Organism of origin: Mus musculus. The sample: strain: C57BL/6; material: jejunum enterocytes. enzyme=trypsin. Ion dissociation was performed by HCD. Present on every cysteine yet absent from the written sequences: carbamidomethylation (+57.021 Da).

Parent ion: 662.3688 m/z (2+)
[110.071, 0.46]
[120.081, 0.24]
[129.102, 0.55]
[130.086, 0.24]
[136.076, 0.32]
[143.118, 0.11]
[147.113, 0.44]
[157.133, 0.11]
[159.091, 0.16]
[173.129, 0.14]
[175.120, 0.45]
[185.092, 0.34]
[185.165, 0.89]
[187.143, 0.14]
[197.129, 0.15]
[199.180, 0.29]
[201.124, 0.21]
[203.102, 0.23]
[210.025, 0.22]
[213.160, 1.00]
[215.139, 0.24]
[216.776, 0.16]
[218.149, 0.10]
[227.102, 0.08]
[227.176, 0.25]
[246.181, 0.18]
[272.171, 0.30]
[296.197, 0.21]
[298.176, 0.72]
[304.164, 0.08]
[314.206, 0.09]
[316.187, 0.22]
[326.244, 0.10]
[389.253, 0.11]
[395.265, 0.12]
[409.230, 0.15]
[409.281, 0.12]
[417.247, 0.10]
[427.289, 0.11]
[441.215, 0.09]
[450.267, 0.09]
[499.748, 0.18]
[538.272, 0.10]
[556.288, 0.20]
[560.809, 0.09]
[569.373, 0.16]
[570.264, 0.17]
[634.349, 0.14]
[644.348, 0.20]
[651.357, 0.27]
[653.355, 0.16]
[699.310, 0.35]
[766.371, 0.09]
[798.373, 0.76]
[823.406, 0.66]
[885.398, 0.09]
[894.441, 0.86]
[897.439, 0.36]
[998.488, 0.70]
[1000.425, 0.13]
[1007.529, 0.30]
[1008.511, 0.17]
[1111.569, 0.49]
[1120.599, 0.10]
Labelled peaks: b2 (213.160); a2 (185.165); y6 (798.373); y8 (998.488); y9 (1111.569); immonium H (110.071); y1 (175.120); y7 (897.439); y5 (699.310); internal-VIT-H2O (296.197); y9++ (556.288); y8++ (499.748); y4 (570.264); precursor-H2O++ (653.355); b4-H2O (409.281); b4 (427.289); b3 (326.244); y3 (441.215); internal-VIT (314.206); y2 (304.164)
Peptide candidates:
  IVITVVEEHER	99%
Theoretical neutral mass: 1322.7194 Da; Precursor mass error: +2.7 ppm; Source protein: Plectin (Plec, Q9QXS1); Location: 3102-3112; Observed mass: 1322.723 Da; Residues whose order the peaks leave open: I1-V2